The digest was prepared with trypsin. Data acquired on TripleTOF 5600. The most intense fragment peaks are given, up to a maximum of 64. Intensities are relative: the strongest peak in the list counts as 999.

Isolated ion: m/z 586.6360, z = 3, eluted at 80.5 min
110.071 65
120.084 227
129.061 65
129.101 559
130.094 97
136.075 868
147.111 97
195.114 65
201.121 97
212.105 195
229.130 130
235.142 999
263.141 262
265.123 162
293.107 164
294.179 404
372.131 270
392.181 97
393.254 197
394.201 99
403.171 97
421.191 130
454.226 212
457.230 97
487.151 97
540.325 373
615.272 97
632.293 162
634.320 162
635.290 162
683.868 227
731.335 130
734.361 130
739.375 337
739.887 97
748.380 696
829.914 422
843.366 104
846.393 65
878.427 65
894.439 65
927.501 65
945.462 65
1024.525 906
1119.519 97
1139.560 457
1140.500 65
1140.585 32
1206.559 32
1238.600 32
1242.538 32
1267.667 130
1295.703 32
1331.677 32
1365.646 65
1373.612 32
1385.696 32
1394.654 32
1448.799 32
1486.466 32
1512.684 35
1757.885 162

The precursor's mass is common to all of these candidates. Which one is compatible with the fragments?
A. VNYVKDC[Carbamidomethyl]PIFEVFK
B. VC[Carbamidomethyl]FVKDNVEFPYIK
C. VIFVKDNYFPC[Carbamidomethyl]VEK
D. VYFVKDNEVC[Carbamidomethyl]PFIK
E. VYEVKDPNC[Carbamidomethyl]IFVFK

Option E. For the b and y ions, the match counts are 5 for A, 3 for B, 2 for C, 4 for D and 16 for E.

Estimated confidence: secure
Identified fragments:
y1 147.11
y2 294.18
y3 393.25
y4 540.33
y8 1024.53
y9 1139.56
y10 1267.67
y10²⁺ 634.32
y11²⁺ 683.87
y12²⁺ 748.38
y13²⁺ 829.91
b2 263.14
b3 392.18
b6 734.36
b8 945.46
b11 1365.65
y1-H2O 129.10
y12-H2O²⁺ 739.38
a2 235.14
precursor 1757.89
PNC[Carbamidomethyl] internal 372.13
C[Carbamidomethyl]IF internal 421.19
imm F 120.08
imm Y 136.08